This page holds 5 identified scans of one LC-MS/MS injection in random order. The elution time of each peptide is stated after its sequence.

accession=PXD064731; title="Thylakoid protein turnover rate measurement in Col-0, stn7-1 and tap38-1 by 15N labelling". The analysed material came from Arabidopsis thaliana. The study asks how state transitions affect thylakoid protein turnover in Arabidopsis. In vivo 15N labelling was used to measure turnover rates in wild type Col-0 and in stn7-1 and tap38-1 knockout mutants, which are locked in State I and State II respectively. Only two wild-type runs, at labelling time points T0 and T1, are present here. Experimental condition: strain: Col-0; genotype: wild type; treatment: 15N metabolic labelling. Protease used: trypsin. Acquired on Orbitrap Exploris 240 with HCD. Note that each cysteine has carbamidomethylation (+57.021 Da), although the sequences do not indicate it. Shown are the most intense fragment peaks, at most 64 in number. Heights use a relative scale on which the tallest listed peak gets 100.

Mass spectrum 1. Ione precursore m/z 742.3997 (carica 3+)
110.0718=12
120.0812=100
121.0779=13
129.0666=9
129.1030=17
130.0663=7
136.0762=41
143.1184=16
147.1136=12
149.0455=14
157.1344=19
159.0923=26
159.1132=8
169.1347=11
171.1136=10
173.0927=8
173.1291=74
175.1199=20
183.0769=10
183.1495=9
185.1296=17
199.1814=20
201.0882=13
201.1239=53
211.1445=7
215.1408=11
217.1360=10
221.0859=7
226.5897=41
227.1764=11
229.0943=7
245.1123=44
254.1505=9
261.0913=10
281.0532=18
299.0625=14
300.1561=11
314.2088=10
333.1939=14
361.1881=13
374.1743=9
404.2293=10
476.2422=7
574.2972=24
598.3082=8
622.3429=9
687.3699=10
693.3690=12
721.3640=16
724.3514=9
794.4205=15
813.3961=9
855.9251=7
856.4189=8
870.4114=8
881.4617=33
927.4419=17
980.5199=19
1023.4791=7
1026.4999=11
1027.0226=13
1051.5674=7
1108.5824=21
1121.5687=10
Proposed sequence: EAVTFGVTGAALGAVSTAAFAWK (confidence 0.99)
Interpreted peaks:
120.0812	imm F
129.1030	y1-H2O+
147.1136	y1+
159.0923	imm W
173.0927	a2+
183.0769	b2-H2O+
201.0882	b2+
300.1561	b3+
333.1939	y2+
361.1881	int AAFA
404.2293	y3+
622.3429	y5+
693.3690	y6+
794.4205	y7+
881.4617	y8+
980.5199	y9+
1051.5674	y10+
1108.5824	y11+
RT (min): 84.1

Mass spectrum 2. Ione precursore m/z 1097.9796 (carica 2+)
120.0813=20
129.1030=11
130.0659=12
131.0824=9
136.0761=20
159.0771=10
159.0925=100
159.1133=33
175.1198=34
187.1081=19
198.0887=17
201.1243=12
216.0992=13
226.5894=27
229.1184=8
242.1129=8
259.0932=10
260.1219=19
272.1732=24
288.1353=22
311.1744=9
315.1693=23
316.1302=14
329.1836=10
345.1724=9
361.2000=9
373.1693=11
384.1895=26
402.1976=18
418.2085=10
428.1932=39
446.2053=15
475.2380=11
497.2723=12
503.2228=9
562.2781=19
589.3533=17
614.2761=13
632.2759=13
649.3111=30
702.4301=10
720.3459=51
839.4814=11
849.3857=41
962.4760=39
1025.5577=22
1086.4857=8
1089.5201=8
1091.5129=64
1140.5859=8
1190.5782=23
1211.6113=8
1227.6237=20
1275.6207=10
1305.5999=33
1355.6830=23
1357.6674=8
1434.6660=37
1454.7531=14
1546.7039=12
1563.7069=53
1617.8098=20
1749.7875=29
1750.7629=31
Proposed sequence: SATWWEEDVELEASSNWR (confidence 0.90)
Interpreted peaks:
131.0824	a2+
159.0771	b2+
159.0925	imm W
175.1198	y1+
201.1243	int VE-CO
229.1184	int VE
242.1129	b3-H2O+
259.0932	int EE
260.1219	b3+
288.1353	int TW
316.1302	int WE
345.1724	int WW-CO
361.2000	y2+
373.1693	int WW
418.2085	a4+
428.1932	b4-H2O+
446.2053	b4+
475.2380	y3+
562.2781	y4+
614.2761	b5-H2O+
632.2759	b5+
649.3111	y5+
720.3459	y6+
849.3857	y7+
962.4760	y8+
1091.5129	y9+
1190.5782	y10+
1305.5999	y11+
1434.6660	y12+
1563.7069	y13+
1749.7875	y14+
RT (min): 70.6

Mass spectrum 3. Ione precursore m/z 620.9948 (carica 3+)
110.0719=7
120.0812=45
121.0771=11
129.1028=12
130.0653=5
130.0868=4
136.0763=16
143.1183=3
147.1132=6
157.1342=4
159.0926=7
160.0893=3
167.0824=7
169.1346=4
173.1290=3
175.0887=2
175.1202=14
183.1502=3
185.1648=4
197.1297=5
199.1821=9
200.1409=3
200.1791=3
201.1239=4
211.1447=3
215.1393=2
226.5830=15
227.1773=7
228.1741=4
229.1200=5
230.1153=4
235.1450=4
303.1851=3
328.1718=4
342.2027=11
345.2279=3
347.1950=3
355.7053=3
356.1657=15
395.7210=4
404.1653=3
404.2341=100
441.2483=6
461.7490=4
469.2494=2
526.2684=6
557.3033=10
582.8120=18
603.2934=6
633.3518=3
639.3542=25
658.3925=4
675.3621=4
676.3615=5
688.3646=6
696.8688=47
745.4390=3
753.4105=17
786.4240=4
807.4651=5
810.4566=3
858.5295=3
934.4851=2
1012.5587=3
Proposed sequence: [-17.0265]-QMLLDLLEDPHEIRR (confidence 0.99)
Interpreted peaks:
110.0719	imm H
175.1202	y1+
199.1821	int LL-CO
201.1239	int LD-CO
227.1773	int LL
229.1200	int LD
328.1718	a3+
342.2027	int LLD
347.1950	y5-NH3++
355.7053	y5++
356.1657	b3+
395.7210	y6-NH3++
404.2341	y6++
461.7490	y7++
469.2494	b4+
526.2684	y8++
582.8120	y9++
633.3518	int PHEIR
639.3542	y10++
696.8688	y11++
753.4105	y12++
807.4651	y6+
RT (min): 71.8

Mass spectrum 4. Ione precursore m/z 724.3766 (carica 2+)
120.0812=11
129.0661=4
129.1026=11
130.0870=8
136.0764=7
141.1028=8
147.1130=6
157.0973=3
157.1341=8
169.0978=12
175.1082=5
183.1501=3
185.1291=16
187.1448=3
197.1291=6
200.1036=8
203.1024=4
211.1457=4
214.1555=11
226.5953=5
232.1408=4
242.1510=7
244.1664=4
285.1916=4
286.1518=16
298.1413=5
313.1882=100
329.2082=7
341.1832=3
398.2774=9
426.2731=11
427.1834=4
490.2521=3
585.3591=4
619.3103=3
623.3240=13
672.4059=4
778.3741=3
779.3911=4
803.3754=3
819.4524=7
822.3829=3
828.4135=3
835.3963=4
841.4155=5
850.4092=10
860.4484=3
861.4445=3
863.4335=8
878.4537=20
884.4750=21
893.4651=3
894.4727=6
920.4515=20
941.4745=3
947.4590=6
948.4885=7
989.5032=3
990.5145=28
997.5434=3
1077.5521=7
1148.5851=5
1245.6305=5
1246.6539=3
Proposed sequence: TTPAEEFSPLVEK (confidence 0.99)
Interpreted peaks:
120.0812	imm F
129.1026	y1-H2O+
130.0870	y1-NH3+
147.1130	y1+
175.1082	a2+
203.1024	b2+
585.3591	y5+
623.3240	y11++
672.4059	y6+
819.4524	y7+
948.4885	y8+
1077.5521	y9+
1148.5851	y10+
1245.6305	y11+
RT (min): 43.2

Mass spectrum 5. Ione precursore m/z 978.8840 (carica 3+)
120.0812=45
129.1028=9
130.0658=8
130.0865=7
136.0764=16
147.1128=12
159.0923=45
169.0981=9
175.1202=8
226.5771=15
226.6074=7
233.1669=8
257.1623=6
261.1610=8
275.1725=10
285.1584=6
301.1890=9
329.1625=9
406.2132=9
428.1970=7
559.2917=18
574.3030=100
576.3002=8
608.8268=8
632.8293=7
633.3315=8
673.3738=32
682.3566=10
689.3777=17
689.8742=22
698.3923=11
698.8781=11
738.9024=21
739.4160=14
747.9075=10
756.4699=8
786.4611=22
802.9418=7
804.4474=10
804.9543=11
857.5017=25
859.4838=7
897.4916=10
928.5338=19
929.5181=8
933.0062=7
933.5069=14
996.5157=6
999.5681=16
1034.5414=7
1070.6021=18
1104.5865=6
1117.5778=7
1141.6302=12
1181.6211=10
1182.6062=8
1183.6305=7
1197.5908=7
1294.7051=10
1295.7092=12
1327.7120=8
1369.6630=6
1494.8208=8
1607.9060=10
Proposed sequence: LFPGPHLYAGAGITVLWAAAAALVPAMQK (confidence 0.99)
Interpreted peaks:
120.0812	imm F
129.1028	y1-H2O+
130.0865	y1-NH3+
136.0764	imm Y
147.1128	y1+
159.0923	imm W
169.0981	int PA
233.1669	a2+
257.1623	y2-H2O+
261.1610	b2+
275.1725	y2+
285.1584	int AAAA
329.1625	int WAA
406.2132	y3+
428.1970	int PAMQ
574.3030	y5+
673.3738	y6+
689.3777	b14-H2O++
689.8742	b14-H2O++ 13C
738.9024	b15-H2O++
747.9075	b15++
786.4611	y7+
804.4474	b16++
804.9543	b16++ 13C
857.5017	y8+
897.4916	b17++
928.5338	y9+
933.0062	b18++
933.5069	b18++ 13C
996.5157	b9+
999.5681	y10+
1070.6021	y11+
1141.6302	y12+
1181.6211	b12+
1294.7051	b13+
1295.7092	b13+ 13C
1327.7120	y13+
1494.8208	b15+
1607.9060	b16+
RT (min): 100.9